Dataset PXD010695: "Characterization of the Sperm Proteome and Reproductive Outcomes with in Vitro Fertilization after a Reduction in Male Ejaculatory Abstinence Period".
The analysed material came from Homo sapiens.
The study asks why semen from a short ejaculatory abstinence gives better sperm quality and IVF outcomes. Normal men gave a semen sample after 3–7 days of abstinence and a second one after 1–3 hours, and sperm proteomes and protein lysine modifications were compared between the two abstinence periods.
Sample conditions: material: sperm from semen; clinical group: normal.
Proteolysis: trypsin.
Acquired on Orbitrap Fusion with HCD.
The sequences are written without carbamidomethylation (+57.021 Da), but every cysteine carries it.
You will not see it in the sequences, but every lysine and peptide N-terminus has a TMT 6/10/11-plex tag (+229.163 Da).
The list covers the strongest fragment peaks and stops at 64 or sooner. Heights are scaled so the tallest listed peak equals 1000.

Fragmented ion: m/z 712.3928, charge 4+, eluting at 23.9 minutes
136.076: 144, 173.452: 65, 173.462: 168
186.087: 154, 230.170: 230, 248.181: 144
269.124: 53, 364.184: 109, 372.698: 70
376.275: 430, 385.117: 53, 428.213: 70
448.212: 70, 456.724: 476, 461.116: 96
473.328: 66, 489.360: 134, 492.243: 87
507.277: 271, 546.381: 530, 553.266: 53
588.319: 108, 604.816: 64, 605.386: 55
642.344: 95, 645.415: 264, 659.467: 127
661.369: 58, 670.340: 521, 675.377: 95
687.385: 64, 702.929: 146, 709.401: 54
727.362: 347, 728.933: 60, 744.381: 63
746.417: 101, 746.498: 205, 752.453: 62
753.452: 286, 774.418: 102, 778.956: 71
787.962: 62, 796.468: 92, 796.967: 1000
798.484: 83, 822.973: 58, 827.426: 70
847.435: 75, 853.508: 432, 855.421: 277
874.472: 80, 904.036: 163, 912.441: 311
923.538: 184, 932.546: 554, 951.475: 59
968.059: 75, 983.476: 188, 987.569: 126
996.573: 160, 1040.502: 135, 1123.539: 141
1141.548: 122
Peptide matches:
1. GYGYGQGAGTLSTDKGESLGIK (0.99)
PTMs: only the fixed ones
Elemental formula: C117[13C]12H207N28[15N]3O40
Explained intensity: 68%
Cleavages seen: 17 of 21
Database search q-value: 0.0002
Source protein: Cysteine and glycine-rich protein 1 (CSRP1, P21291)
Location: 70-91
Measured neutral mass: 2845.542 Da
Assignments:
136.076: 144 immonium Y, 173.452: 65 ?, 173.462: 168 ?
186.087: 154 internal GQ, 230.170: 230 cleaved tag, 248.181: 144 ?
269.124: 53 ?, 364.184: 109 ?, 372.698: 70 ?
376.275: 430 y1, 385.117: 53 ?, 428.213: 70 ?
448.212: 70 ?, 456.724: 476 ?, 461.116: 96 ?
473.328: 66 ?, 489.360: 134 y2, 492.243: 87 ?
507.277: 271 b3, 546.381: 530 y3, 553.266: 53 ?
588.319: 108 ?, 604.816: 64 ?, 605.386: 55 ?
642.344: 95 a4, 645.415: 264 y8 2+, 659.467: 127 y4
661.369: 58 internal STDK, 670.340: 521 b4, 675.377: 95 ?
687.385: 64 ?, 702.929: 146 y9 2+, 709.401: 54 ?
727.362: 347 b5, 728.933: 60 ?, 744.381: 63 ?
746.417: 101 ?, 746.498: 205 y5, 752.453: 62 ?
753.452: 286 y10 2+, 774.418: 102 ?, 778.956: 71 ?
787.962: 62 y11-H2O 2+, 796.468: 92 ?, 796.967: 1000 y11 2+
798.484: 83 ?, 822.973: 58 ?, 827.426: 70 a6
847.435: 75 ?, 853.508: 432 y12 2+, 855.421: 277 b6
874.472: 80 ?, 904.036: 163 y13 2+, 912.441: 311 b7
923.538: 184 y14-H2O 2+, 932.546: 554 ?, 951.475: 59 ?
968.059: 75 y15 2+, 983.476: 188 b8, 987.569: 126 y16-H2O 2+
996.573: 160 y16 2+, 1040.502: 135 b9, 1123.539: 141 b10-H2O
1141.548: 122 b10